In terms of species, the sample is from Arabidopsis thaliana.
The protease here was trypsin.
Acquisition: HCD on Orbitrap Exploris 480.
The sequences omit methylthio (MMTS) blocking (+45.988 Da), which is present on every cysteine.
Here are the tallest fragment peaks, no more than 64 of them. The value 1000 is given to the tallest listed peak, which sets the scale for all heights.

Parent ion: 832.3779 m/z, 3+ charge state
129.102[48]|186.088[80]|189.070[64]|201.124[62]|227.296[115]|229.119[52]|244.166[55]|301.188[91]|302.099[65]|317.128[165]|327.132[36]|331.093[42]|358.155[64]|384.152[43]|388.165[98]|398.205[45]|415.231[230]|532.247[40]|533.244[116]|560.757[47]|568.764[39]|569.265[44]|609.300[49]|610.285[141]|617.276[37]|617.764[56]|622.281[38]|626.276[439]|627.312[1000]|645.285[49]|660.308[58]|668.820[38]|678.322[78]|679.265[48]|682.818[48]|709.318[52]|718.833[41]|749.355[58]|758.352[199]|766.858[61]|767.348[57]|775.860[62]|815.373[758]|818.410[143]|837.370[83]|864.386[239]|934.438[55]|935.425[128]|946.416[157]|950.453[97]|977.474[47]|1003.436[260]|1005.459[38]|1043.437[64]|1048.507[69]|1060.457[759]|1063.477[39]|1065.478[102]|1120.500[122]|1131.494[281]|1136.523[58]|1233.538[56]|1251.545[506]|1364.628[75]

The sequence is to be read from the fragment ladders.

The precursor is at m/z 832.3779, its charge is 3+, and its neutral mass is 2494.112 Da.

Stepping through the y ions from the C-terminus, beginning from water plus a proton (19.018):
y2 244.166: +225.148 = a gap that fits K + P (order open)
y3 301.188: +57.022 = G
y4 415.231: +114.043 = N
y6 627.312: +212.081 = a gap that fits D + P (order open)
y7 758.352: +131.040 = M
y8 815.373: +57.021 = G
y9 946.416: +131.043 = M
y10 1003.436: +57.020 = G
y11 1060.457: +57.021 = G
y12 1131.494: +71.037 = A
Difference between MH+ and the last y ion: 1363.63 = a stretch that the mass alone does not identify

The b ladder begins at 1.007 (a proton) and is read from the N-terminus:
b2 189.070: +188.063 = a gap that fits G + M, or S + T (order open)
b3 317.128: +128.058 = Q
b4 388.165: +71.037 = A
b6 622.281: +234.116 = a gap that fits A + Y, or F + S, or H + P (order open)
b8 837.370: +215.089 = a gap that fits N + T, or Q + S (order open)
b9 950.453: +113.083 = L/I
b10 1065.478: +115.025 = D
b11 1136.523: +71.045 = A
b12 1251.545: +115.022 = D
b13 1364.628: +113.083 = L/I

Partial sequence: (188.063 Da)QA(234.116 Da)(215.089 Da)LDADLAGGMGM(212.081 Da)NG(225.148 Da). L stands for leucine or isoleucine, which have the same mass.

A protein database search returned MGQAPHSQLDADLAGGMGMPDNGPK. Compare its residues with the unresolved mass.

MG accounts for the 188.063 gap (calc. 188.062).
PH accounts for the 234.116 gap (calc. 234.112).
SQ accounts for the 215.089 gap (calc. 215.091).
PD accounts for the 212.081 gap (calc. 212.080).
PK accounts for the 225.148 gap (calc. 225.148).
Its calculated mass is 2494.104 Da, and the precursor gives 2494.112.

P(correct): 99%
Peak assignments: 244.17 = y2 +PK, 301.19 = y3 +G, 415.23 = y4 +N, 627.31 = y6 +PD, 758.35 = y7 +M, 815.37 = y8 +G, 946.42 = y9 +M, 1003.44 = y10 +G, 1060.46 = y11 +G, 1131.49 = y12 +A, 189.07 = b2 +MG, 317.13 = b3 +Q, 388.17 = b4 +A, 622.28 = b6 +PH, 837.37 = b8 +SQ, 950.45 = b9 +L, 1065.48 = b10 +D, 533.24 = b10 2+, 1136.52 = b11 +A, 568.76 = b11 2+, 1251.55 = b12 +D, 626.28 = b12 2+, 1364.63 = b13 +L, 682.82 = b13 2+, 129.10 = y1-H2O, 398.21 = y4-NH3, 609.30 = y6-H2O, 610.29 = y6-NH3, 1043.44 = y11-NH3, 1233.54 = b12-H2O, 617.28 = b12-H2O 2+, 617.76 = b12-NH3 2+, 186.09 = GQ internal, 201.12 = LD-CO internal, 229.12 = LD internal, 302.10 = DAD internal, 327.13 = PDN internal, 384.15 = PDNG internal, 678.32 = PHSQLD internal, 569.27 = b11 2+ iso1